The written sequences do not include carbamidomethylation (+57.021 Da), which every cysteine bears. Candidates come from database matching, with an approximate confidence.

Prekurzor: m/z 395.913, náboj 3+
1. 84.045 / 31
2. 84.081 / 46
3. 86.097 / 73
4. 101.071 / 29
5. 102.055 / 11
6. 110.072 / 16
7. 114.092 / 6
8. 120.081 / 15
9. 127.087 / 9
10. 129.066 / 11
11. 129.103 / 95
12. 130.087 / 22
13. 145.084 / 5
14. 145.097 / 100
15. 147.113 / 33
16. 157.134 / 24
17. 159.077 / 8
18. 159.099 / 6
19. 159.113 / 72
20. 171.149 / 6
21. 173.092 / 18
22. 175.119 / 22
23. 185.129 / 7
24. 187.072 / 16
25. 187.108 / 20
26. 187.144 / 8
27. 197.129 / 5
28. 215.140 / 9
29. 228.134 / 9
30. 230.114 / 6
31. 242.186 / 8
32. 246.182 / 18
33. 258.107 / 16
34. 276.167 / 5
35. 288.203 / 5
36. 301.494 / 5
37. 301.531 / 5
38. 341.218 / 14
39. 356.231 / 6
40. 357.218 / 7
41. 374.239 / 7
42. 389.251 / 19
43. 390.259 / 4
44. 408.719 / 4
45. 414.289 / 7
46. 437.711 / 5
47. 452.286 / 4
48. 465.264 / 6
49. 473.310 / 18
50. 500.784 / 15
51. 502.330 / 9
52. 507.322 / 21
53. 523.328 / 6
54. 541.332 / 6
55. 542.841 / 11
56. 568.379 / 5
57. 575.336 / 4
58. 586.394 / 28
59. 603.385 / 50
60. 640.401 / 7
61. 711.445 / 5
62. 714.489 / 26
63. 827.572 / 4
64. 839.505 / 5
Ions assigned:
ion	m/z
y1	147.113
y2	246.182
y3	374.239
y4	473.310
y5	586.394
y6	714.489
y7	827.572
y7 2+	414.289
y9 2+	507.322
y10 2+	542.841
b2	173.092
b3	230.114
b7 2+	357.218
y1-H2O	129.103
y1-NH3	130.087
y3-H2O	356.231
a2	145.097
int. AGE	258.107
int. LVQ	341.218
imm(E-H2O)	84.045
imm(K-NH3)	84.081
imm(L/I)	86.097
imm(Q)	101.071
imm(E)	102.055
Proposed sequence: TAGEIKLVQVK, probability 99%
Modified residues: none; Chemical formula: C53H96N14O16; Calculated monoisotopic mass: 1184.7129 Da; Explained intensity: 59%; Protein match: Dihydrolipoyl dehydrogenase (lpdA, A0ABY6I409); Taxon: Streptomyces peucetius; Observed mass: 1184.717 Da

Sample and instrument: The sample was obtained from Streptomyces peucetius subsp. caesius. Protease for the digest: trypsin. Peptides were fragmented with HCD and the spectra were recorded on Q Exactive HF.